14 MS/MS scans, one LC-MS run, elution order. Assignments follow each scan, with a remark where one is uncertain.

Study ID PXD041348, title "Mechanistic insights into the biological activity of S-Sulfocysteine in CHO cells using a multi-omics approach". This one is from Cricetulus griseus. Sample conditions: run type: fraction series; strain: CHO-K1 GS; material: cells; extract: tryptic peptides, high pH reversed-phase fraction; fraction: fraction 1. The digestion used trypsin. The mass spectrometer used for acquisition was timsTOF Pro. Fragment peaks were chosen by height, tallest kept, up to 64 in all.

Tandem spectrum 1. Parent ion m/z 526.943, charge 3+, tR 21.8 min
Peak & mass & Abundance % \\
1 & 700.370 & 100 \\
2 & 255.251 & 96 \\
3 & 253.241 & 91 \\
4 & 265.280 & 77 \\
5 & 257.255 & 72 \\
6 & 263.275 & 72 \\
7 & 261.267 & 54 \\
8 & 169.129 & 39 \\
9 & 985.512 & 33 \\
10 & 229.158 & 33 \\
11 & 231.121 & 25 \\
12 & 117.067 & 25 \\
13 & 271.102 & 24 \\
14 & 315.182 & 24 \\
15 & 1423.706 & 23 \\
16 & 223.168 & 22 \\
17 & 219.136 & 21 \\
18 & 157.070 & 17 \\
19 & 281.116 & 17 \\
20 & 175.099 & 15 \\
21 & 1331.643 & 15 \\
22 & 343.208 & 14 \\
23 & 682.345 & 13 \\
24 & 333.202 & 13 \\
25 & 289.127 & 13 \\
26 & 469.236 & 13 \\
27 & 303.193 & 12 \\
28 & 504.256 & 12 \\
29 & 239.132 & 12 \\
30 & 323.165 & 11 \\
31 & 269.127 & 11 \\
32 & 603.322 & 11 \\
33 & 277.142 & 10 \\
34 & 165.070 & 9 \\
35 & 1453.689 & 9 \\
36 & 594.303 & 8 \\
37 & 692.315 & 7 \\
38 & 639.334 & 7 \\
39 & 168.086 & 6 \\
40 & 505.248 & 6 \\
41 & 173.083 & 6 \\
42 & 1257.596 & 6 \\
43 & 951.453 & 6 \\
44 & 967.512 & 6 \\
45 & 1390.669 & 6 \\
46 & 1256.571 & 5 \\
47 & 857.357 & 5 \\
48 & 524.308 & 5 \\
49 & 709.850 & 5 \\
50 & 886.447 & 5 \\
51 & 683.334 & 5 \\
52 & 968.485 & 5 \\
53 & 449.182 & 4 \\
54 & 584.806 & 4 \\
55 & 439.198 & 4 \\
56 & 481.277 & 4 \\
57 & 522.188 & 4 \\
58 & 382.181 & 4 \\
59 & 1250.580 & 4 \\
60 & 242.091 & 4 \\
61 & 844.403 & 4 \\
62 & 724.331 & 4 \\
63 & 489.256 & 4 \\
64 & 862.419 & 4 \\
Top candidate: [TMTpro]-SSDERPVSGQGR 0.90
Backbone bonds with an ion: 3 of 11
Stretches of unproven order: S1-D3, E4-R5, V7-R12
Peak labels: 700.370 (y7+); 985.512 (y9+); 603.322 (y6+); 594.303 (b3+); 967.512 (y9-H2O+); 968.485 (y9-NH3+); 862.419 (b5-NH3+)

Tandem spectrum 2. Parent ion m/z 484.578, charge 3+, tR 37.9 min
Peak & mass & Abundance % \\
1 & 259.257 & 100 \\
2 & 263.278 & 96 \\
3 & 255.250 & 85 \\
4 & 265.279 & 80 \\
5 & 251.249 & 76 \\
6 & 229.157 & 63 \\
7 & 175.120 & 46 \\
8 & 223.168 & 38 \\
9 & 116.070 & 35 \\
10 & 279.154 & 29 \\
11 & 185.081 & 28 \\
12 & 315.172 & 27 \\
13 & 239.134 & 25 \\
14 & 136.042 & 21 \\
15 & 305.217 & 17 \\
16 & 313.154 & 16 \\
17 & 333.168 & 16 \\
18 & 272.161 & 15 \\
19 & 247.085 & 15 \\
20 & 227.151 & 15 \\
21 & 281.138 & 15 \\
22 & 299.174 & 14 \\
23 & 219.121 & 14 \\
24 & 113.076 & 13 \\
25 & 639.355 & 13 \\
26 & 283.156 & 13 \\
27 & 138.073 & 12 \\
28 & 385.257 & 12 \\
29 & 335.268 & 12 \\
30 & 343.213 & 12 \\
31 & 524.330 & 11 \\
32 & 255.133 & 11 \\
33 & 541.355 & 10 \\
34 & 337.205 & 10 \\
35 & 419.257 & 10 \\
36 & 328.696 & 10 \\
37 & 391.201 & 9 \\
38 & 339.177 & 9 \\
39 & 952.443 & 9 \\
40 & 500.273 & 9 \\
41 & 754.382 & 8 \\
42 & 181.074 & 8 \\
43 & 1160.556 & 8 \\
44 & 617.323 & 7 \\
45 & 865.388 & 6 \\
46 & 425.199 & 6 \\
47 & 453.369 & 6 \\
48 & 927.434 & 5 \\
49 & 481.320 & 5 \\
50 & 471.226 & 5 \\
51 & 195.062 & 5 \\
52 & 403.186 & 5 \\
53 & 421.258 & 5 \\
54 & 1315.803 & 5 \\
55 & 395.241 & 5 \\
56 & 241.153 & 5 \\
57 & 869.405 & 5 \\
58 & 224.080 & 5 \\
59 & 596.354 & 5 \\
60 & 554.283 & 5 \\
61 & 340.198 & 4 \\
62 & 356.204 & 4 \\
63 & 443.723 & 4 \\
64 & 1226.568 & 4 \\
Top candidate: [TMTpro]-NM[Oxidation]DDDRIPR 0.90
Backbone bonds with an ion: 6 of 8
Stretches of unproven order: I7-P8
Peak labels: 175.120 (y1+); 305.217 (tag ion); 639.355 (y5-NH3+); 385.257 (y3+); 524.330 (y4-NH3+); 541.355 (y4+); 419.257 (b1+); 328.696 (y5++); 754.382 (y6-NH3+); 617.323 (b3-CH4SO+); 869.405 (y7-NH3+); 443.723 (y7++)

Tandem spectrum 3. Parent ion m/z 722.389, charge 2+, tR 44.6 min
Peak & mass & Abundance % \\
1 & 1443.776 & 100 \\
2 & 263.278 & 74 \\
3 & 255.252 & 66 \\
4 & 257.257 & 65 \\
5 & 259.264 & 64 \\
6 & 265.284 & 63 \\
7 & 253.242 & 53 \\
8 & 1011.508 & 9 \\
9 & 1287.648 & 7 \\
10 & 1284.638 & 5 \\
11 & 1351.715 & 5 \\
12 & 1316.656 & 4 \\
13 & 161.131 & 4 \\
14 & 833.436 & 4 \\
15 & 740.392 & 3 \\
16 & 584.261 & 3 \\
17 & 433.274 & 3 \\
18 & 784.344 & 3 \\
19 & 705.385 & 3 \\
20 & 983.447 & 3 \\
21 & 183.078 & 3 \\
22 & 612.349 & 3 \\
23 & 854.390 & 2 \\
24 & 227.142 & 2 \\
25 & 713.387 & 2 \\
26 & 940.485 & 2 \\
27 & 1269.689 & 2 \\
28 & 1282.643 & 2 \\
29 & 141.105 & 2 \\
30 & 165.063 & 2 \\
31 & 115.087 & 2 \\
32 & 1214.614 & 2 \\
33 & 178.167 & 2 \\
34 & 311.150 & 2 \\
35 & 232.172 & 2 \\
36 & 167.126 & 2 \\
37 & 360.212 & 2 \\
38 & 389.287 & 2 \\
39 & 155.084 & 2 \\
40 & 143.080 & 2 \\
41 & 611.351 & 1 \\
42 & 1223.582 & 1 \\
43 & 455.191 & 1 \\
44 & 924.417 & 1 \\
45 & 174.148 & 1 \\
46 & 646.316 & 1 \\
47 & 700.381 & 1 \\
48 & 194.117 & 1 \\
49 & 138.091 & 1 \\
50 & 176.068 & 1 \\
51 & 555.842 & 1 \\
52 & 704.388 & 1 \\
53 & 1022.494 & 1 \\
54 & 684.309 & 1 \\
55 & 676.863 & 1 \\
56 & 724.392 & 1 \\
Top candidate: [TMTpro]-QAEAEC[Carbamidomethyl]K[TMTpro] 0.90
Backbone bonds with an ion: 4 of 6
Stretches of unproven order: E3-A4, C6-K7
Peak labels: 1443.776 (p+); 1011.508 (y6+); 833.436 (b5+); 740.392 (y3+); 433.274 (b1+); 713.387 (p-H2O++); 940.485 (y5+); 611.351 (y2+); 704.388 (b4+)

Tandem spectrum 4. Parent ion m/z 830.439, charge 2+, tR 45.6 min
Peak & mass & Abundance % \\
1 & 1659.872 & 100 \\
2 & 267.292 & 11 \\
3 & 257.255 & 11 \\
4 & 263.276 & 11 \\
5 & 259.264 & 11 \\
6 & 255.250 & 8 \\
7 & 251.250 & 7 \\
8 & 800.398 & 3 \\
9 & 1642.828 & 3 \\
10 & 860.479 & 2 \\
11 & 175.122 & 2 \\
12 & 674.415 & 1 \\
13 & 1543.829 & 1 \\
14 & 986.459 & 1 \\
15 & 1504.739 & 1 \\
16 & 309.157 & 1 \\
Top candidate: [TMTpro]-QQLGEPGGQTGQR 0.90
Backbone bonds with an ion: 3 of 12
Stretches of unproven order: Q1-L3, G4-E5, P6-Q12
Peak labels: 1659.872 (p+); 800.398 (y8+); 860.479 (b5+); 175.122 (y1+); 674.415 (b3+); 986.459 (y10+)

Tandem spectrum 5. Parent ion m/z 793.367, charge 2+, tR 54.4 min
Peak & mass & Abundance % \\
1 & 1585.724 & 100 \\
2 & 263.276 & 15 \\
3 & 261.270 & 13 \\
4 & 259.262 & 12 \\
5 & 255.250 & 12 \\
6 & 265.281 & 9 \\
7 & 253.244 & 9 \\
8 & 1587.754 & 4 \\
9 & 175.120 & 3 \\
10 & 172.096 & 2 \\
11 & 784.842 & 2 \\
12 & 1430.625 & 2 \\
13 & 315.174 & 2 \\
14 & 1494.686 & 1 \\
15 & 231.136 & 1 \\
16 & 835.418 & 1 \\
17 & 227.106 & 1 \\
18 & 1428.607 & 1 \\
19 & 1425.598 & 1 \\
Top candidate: [TMTpro]-NGETEVC[Carbamidomethyl]MEGR 0.60
Peak labels: 1585.724 (p+); 175.120 (y1+); 784.842 (p-NH3++); 835.418 (b5+)

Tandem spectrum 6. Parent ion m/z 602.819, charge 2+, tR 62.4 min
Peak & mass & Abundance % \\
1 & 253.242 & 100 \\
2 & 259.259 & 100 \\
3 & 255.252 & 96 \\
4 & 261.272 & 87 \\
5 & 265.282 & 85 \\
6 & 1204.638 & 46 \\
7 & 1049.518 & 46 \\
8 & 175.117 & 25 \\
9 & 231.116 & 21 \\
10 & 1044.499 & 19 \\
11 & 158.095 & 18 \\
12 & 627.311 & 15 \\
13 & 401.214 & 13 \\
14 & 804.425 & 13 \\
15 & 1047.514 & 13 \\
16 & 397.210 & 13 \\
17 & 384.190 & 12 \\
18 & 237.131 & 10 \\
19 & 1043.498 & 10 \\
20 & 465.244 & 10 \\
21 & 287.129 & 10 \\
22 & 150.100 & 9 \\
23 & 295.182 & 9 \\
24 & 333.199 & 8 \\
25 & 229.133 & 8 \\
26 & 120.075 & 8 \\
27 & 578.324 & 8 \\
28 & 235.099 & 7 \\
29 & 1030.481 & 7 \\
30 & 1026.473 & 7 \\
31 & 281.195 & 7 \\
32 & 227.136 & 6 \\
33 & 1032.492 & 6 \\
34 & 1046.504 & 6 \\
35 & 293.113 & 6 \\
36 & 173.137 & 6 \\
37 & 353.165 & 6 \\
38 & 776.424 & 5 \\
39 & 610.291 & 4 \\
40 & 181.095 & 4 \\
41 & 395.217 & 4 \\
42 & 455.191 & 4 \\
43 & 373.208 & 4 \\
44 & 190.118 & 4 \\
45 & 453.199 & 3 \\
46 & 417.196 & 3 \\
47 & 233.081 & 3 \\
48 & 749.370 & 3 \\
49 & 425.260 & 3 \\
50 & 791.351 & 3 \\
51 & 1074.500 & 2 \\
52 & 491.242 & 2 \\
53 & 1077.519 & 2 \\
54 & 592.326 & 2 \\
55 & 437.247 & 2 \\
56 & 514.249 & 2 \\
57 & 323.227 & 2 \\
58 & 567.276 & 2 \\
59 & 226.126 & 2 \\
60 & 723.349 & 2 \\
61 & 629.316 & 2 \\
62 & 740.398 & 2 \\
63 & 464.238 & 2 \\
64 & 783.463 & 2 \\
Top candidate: [TMTpro]-C[Carbamidomethyl]LPEPER 0.90
Backbone bonds with an ion: 4 of 6
Stretches of unproven order: P3-E4, P5-E6
Peak labels: 1204.638 (p+); 175.117 (y1+); 158.095 (y1-NH3+); 627.311 (y5+); 401.214 (y3+); 804.425 (b4+); 384.190 (y3-NH3+); 465.244 (b1+); 578.324 (b2+); 776.424 (a4+); 610.291 (y5-NH3+); 437.247 (a1+); 740.398 (y6+)

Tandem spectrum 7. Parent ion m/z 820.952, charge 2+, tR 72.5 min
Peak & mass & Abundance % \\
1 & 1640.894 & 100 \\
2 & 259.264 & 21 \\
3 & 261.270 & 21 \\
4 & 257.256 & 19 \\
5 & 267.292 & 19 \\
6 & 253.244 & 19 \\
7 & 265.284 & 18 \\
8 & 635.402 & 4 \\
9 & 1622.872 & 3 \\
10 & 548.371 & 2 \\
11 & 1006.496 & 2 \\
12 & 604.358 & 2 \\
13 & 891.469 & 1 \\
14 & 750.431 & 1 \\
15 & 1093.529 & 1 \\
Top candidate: [TMTpro]-GLEATDDSPK[TMTpro] 0.90
Backbone bonds with an ion: 4 of 9
Stretches of unproven order: G1-E3, A4-D6, P9-K10
Peak labels: 1640.894 (p+); 635.402 (y3+); 548.371 (y2+); 1006.496 (b7+); 604.358 (b3+); 891.469 (b6+); 750.431 (y4+); 1093.529 (b8+)

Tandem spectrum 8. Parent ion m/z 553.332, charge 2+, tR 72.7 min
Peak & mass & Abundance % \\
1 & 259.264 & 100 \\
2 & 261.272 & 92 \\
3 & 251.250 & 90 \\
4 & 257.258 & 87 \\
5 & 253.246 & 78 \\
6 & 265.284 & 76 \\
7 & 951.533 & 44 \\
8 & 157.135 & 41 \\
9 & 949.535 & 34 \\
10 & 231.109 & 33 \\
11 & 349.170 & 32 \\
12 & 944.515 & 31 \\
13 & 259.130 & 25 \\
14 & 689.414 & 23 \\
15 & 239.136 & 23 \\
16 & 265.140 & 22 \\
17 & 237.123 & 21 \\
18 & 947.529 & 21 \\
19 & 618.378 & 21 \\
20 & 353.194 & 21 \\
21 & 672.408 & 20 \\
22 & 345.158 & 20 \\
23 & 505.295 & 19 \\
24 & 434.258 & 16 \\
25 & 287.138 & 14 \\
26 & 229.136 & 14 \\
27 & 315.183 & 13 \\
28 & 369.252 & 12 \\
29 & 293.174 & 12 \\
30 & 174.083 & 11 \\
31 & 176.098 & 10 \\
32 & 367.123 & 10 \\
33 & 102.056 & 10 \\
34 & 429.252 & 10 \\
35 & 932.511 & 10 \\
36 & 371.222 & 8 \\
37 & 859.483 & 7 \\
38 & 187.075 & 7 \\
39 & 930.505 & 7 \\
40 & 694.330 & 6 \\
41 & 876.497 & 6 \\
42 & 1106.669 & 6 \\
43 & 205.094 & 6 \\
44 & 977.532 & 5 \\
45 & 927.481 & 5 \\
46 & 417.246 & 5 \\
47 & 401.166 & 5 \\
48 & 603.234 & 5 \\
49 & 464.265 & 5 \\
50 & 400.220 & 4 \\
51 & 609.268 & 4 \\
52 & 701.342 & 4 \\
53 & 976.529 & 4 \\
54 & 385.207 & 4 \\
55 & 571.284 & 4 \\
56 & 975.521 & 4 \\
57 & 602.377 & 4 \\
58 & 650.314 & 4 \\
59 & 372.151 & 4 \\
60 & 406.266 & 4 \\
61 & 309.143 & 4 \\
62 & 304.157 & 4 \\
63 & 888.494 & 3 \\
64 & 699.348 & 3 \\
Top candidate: [TMTpro]-EALALER 0.90
Backbone bonds with an ion: 4 of 6
Stretches of unproven order: L5-R7
Peak labels: 689.414 (b4+); 618.378 (b3+); 672.408 (y6+); 505.295 (b2+); 434.258 (b1+); 287.138 (y2-NH3+); 102.056 (immonium E); 417.246 (y3+); 400.220 (y3-NH3+); 406.266 (a1+)

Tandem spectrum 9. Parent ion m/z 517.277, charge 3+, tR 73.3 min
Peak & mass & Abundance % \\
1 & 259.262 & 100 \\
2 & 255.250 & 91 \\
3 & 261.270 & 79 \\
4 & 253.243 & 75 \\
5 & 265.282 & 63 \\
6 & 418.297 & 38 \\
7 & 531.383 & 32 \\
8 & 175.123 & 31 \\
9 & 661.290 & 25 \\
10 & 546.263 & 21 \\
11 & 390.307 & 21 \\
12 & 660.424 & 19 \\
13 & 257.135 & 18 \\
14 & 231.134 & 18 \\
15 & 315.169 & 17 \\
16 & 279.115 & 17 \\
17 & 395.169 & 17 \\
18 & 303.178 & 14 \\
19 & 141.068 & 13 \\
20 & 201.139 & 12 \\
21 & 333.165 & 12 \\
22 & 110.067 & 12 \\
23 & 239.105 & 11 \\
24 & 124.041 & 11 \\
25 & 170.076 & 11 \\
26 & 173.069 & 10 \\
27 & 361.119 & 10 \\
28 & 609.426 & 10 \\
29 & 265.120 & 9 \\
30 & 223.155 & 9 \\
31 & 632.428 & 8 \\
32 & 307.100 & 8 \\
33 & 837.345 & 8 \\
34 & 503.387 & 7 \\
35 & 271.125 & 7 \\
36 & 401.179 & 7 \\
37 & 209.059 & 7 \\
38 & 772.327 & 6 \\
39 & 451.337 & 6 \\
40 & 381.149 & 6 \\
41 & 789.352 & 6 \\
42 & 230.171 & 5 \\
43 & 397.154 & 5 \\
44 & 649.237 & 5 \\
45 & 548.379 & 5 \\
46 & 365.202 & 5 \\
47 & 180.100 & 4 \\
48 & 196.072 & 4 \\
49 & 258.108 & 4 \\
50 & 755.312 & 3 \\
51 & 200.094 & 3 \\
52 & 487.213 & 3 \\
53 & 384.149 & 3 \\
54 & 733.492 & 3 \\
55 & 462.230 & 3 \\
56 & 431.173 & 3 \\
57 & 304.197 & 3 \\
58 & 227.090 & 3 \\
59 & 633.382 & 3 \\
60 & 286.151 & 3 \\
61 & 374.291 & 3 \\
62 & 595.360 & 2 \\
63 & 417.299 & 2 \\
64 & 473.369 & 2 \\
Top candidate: [TMTpro]-LLETQDGADQR 0.99
Backbone bonds with an ion: 7 of 10
Stretches of unproven order: G7-D9, Q10-R11
Peak labels: 418.297 (b1+); 531.383 (b2+); 661.290 (y6+); 546.263 (y5+); 390.307 (a1+); 660.424 (b3+); 303.178 (y2+); 265.120 (y5-NH3++); 632.428 (a3+); 503.387 (a2+); 401.179 (y3-NH3+); 772.327 (y7-NH3+); 789.352 (y7+); 286.151 (y2-NH3+)

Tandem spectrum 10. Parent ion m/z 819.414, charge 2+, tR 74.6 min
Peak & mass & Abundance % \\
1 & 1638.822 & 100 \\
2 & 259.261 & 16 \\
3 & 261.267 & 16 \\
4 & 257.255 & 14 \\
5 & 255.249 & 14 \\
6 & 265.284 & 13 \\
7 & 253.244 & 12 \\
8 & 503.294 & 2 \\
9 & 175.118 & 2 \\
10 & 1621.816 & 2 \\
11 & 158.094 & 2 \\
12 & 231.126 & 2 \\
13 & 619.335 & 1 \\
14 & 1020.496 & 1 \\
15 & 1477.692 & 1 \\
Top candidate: [TMTpro]-AQDIQC[Carbamidomethyl]DLQSR 0.90
Backbone bonds with an ion: 4 of 10
Stretches of unproven order: A1-D3, I4-C6, L8-S10
Peak labels: 503.294 (y4+); 175.118 (y1+); 158.094 (y1-NH3+); 619.335 (b3+); 1020.496 (b6+)

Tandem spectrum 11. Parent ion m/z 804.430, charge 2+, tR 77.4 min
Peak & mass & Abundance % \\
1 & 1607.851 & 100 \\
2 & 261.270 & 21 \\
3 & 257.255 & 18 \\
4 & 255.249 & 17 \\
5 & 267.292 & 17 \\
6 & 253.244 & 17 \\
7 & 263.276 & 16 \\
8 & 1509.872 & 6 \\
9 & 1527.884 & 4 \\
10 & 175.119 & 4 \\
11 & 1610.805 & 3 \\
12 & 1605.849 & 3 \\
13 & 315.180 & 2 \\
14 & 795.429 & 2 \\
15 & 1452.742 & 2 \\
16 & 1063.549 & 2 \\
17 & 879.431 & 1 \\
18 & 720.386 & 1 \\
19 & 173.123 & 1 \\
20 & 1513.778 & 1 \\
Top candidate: [TMTpro]-TSEEQLAELQR 0.90
Backbone bonds with an ion: 3 of 10
Stretches of unproven order: T1-Q5, L6-A7, E8-Q10
Peak labels: 1607.851 (p+); 175.119 (y1+); 795.429 (p-H2O++); 1063.549 (b7+); 879.431 (b5+)

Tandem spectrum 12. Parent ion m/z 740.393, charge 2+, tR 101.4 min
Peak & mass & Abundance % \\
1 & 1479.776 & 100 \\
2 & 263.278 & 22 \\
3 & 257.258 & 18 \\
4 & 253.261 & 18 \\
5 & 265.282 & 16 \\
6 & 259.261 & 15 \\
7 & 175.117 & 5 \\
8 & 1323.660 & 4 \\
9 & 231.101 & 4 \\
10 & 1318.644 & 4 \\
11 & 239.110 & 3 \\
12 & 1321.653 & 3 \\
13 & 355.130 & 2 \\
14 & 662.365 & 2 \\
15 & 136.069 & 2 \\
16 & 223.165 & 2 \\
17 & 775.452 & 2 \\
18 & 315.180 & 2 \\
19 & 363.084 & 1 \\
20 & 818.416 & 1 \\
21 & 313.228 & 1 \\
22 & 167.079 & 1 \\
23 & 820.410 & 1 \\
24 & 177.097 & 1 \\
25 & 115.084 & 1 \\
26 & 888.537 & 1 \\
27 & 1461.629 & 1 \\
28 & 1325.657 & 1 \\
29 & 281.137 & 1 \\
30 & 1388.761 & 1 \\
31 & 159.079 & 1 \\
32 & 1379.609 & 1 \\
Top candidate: [TMTpro]-EIDLLC[Carbamidomethyl]QER 0.90
Backbone bonds with an ion: 4 of 8
Stretches of unproven order: E1-D3, C6-E8
Peak labels: 1479.776 (p+); 175.117 (y1+); 662.365 (b3+); 775.452 (b4+); 818.416 (y6+); 888.537 (b5+)

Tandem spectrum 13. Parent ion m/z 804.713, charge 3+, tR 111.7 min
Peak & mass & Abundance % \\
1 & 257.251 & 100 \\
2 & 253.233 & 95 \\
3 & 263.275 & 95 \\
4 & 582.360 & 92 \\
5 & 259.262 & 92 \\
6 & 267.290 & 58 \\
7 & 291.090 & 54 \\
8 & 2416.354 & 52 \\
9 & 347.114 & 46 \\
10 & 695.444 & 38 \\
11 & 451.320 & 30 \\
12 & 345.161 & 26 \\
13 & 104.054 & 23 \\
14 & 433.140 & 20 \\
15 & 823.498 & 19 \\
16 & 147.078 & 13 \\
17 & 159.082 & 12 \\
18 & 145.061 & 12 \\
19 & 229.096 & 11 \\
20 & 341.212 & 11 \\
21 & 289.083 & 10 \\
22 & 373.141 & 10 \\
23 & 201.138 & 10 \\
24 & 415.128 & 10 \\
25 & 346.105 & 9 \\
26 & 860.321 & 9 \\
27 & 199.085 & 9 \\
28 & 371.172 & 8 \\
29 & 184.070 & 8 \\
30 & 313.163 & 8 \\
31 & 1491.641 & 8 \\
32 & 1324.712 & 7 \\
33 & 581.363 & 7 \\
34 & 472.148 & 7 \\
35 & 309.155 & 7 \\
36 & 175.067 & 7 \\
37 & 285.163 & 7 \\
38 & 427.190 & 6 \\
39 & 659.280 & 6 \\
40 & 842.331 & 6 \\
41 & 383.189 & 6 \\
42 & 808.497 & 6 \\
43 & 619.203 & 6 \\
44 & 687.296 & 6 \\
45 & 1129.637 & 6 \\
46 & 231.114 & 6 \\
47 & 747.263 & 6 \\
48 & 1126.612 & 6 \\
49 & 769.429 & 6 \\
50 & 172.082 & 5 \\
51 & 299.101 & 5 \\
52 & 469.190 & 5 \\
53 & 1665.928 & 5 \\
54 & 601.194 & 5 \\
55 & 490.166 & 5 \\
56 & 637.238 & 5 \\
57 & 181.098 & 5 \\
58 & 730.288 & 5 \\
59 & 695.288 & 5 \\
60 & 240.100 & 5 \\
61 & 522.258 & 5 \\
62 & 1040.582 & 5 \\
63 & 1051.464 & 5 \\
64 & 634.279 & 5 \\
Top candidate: [Acetyl]-MDGSGEQLGGGGPTSSEQIMK[TMTpro] 0.99
Backbone bonds with an ion: 12 of 20
Stretches of unproven order: M1-D2, L8-G12, P13-T14, S15-E17
Peak labels: 582.360 (y2+); 695.444 (y3+); 451.320 (y1+); 104.054 (immonium M); 433.140 (b4+); 823.498 (y4+); 289.083 (b2+); 415.128 (b4-H2O+); 346.105 (b3+); 1324.712 (y9+); 472.148 (b5-H2O+); 842.331 (b8-H2O+); 619.203 (b6+); 747.263 (b7+); 1126.612 (y7+); 601.194 (b6-H2O+); 490.166 (b5+)

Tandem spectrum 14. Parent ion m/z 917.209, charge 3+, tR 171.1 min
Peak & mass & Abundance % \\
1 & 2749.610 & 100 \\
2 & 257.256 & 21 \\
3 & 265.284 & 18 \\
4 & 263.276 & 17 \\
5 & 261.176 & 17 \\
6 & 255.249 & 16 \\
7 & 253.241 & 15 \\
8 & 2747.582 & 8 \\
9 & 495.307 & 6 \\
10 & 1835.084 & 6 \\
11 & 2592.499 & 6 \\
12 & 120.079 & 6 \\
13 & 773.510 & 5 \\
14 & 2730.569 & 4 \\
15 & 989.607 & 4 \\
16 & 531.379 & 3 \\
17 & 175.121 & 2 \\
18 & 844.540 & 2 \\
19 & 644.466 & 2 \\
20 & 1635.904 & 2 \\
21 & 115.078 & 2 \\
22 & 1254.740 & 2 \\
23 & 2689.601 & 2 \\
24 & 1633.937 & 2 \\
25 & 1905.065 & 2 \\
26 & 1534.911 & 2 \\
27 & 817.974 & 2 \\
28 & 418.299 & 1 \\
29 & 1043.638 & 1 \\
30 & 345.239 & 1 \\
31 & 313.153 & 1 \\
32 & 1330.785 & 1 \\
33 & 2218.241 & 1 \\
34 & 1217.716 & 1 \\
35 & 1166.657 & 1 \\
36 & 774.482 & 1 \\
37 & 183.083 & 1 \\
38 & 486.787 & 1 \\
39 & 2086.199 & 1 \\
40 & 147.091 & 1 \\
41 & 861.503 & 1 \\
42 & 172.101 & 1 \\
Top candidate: [TMTpro]-LLLEAQAATGFLLDPVK[TMTpro]GER 0.90
Backbone bonds with an ion: 11 of 19
Stretches of unproven order: Q6-A7, A8-T9, G10-F11, L13-D14, P15-E19
Peak labels: 2749.610 (p+); 495.307 (y6++); 120.079 (immonium F); 773.510 (b4+); 989.607 (y6+); 531.379 (b2+); 175.121 (y1+); 844.540 (b5+); 644.466 (b3+); 1254.740 (b10-H2O+); 1534.911 (y11+); 418.299 (b1+); 1043.638 (b7+); 1330.785 (y9+); 1217.716 (y8+); 1166.657 (y19++); 486.787 (y6-NH3++)